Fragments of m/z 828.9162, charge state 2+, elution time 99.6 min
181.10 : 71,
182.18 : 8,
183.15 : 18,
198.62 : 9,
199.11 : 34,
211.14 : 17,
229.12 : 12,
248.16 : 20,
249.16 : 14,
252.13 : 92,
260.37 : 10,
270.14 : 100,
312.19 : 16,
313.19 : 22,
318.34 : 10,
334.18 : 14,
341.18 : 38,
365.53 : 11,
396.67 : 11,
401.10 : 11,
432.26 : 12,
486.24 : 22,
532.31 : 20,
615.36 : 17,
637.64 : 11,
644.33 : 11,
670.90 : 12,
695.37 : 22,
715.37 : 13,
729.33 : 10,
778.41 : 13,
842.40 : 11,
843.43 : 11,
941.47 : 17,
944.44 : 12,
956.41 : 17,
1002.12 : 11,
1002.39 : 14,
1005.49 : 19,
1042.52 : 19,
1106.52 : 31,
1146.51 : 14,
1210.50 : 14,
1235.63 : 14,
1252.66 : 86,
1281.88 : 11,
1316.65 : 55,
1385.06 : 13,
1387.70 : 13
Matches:
#1 PTAAPLTYM(ox)YGNITK (confident)
Modified residues: oxidation on M9 | Precursor error: -3.0 ppm | Share of listed intensity explained: 69% | Backbone bonds with an ion: 9 of 14 | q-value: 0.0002 | Taxon: Chlorobaculum tepidum | Neutral mass: 1655.818 Da | Order not shown by the fragments: P1-T2, P5-L6, G11-I13, T14-K15
Explained peaks: [(270.14, "b3+"), (252.13, "b3-H2O+"), (1252.66, "y11-CH4SO+"), (181.10, "b2-H2O+"), (1316.65, "y11+"), (341.18, "b4+"), (199.11, "b2+"), (1106.52, "y9+"), (695.37, "y6+"), (313.19, "a4+"), (532.31, "y5+"), (248.16, "y2+"), (1005.49, "y8+"), (1042.52, "y9-CH4SO+"), (183.15, "internal PL-CO"), (211.14, "internal PL"), (941.47, "y8-CH4SO+"), (312.19, "internal PLT"), (778.41, "y7-CH4SO+"), (1387.70, "y12+"), (944.44, "b9-H2O+"), (842.40, "y7+")]

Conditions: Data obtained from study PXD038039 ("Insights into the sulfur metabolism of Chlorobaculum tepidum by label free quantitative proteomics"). The sample material stems from Chlorobaculum tepidum TLS. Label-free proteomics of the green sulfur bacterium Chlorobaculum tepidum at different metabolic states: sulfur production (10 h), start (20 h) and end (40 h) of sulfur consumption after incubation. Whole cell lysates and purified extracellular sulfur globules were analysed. Conditions of this sample: material: whole cell lysate; time: 40 hours post incubation. Proteins were cut into peptides with trypsin. Method used for fragmentation: HCD.